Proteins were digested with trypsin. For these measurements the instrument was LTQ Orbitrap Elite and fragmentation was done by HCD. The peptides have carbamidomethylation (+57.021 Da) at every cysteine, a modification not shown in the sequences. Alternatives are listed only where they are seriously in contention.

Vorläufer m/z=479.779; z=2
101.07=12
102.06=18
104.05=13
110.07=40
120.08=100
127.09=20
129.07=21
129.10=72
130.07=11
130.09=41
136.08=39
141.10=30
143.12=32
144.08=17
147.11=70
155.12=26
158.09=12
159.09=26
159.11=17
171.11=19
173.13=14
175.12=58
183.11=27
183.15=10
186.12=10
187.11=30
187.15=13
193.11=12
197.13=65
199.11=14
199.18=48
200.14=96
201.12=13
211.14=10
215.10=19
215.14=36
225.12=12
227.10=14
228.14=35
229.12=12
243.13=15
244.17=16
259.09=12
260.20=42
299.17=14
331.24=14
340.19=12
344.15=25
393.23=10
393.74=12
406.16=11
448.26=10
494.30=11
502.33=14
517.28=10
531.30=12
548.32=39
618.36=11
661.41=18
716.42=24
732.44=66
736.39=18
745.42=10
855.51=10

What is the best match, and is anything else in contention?
EIDVELLK (confidence 95%)

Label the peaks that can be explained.
102.06 a1; 129.10 y1-H2O; 130.09 y1-NH3; 147.11 y1; 215.14 a2; 225.12 b2-H2O; 243.13 b2; 260.20 y2; 502.33 y4; 716.42 y6